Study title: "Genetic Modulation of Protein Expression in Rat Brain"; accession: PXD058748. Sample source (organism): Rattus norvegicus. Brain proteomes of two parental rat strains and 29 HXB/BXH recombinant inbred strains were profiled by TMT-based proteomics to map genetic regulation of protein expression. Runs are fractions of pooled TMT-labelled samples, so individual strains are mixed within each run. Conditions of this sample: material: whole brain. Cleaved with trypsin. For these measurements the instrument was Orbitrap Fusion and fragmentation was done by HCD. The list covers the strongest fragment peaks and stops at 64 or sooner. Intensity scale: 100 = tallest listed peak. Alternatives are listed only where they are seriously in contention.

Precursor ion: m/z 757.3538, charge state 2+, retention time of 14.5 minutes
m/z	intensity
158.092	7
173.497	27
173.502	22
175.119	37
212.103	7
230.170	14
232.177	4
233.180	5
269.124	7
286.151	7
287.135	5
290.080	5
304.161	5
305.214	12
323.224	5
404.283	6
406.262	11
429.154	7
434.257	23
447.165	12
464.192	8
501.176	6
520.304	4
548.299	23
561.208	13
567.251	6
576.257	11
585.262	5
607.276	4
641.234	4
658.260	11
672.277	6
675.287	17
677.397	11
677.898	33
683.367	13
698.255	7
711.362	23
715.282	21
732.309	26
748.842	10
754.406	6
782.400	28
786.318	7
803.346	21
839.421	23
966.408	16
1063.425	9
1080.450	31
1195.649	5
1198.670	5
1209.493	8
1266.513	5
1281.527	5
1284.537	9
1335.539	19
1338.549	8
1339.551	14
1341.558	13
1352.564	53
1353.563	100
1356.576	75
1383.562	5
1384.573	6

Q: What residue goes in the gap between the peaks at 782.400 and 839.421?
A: The separation is 57.021, consistent with glycine (G) at residue mass 57.021.

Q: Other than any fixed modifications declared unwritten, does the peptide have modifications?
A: Yes (a TMTpro tag on the N-terminus and carbamidomethylation on C8).

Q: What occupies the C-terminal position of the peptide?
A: R, that is, arginine.

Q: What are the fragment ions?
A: y1 at 175.119, y2 at 304.161, y3 at 464.192, y5 at 675.287, y6 at 732.309, y7 at 803.346, y8 at 966.408, y9 at 1080.450, b1 at 434.257, b2 at 548.299, b3 at 711.362, b4 at 782.400, b5 at 839.421, y1-NH3 at 158.092, y2-H2O at 286.151, y2-NH3 at 287.135, y3-NH3 at 447.165, y4-NH3 at 561.208, y5-NH3 at 658.260, y6-NH3 at 715.282, y7-NH3 at 786.318, y9-NH3 at 1063.425, a1 at 406.262, a2 at 520.304, a3 at 683.367, a4 at 754.406, prec-NH3(2+) at 748.842, int PN at 212.103, int GPN at 269.124, int C[Carbamidomethyl]E at 290.080, int GPNC[Carbamidomethyl] at 429.154, int PNC[Carbamidomethyl]E at 501.176, tag ion at 305.214

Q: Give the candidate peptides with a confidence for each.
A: [TMTpro]-ENYAGPNC[Carbamidomethyl]ER
Reliability: 99%